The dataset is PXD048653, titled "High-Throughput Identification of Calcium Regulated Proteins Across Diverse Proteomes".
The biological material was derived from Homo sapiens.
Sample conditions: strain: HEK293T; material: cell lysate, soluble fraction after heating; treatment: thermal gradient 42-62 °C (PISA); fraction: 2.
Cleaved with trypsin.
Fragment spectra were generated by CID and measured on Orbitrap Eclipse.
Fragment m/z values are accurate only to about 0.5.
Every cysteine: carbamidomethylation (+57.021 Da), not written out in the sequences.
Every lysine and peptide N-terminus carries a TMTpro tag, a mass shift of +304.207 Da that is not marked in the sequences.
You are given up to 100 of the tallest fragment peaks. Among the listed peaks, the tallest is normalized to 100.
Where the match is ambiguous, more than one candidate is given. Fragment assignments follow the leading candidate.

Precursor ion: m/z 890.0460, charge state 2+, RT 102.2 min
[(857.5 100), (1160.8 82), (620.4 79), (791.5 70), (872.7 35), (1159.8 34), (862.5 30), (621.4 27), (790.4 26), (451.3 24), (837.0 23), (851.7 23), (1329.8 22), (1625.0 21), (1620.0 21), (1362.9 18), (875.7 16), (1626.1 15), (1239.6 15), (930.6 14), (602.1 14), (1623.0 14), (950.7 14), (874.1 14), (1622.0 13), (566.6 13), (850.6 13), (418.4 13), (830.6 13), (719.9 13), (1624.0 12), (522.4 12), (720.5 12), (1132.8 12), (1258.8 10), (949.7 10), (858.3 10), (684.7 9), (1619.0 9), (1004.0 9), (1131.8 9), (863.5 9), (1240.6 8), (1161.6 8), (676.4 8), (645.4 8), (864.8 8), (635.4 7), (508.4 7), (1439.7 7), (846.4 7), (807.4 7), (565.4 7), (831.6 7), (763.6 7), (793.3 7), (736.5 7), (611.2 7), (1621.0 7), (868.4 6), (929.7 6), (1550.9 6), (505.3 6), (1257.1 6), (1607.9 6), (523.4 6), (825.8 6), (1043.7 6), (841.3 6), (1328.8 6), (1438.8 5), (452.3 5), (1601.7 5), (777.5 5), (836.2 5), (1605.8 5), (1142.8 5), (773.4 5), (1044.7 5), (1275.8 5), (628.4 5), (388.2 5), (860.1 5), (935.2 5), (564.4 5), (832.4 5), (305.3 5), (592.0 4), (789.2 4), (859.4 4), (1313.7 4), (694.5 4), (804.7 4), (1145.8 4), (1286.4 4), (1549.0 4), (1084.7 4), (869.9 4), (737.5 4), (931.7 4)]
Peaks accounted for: b1 418.4, y1 451.3, y1 isotope 452.3, y2 522.4, b3 620.4, b3 isotope 621.4, y3 635.4, y4 736.5, y4 isotope 737.5, b5 830.6, b5 isotope 831.6, y5 850.6, b6 929.7, y6 949.7, b7 1043.7, y8-NH3 1142.8, y8 1159.8, b10 1328.8
Possible sequences: {"LSDPIVNTLAK": "99%"}
Chemical formula: C68[13C]14H141N15[15N]4O23; Mass error: -1.4 ppm; Share of listed intensity explained: 22%; Bond coverage: 8 of 10; Protein match: S-phase kinase-associated protein 2 (SKP2, Q13309); Species: Homo sapiens; Neutral mass: 1778.077 Da; Residues whose order the peaks leave open: S2-D3, P4-I5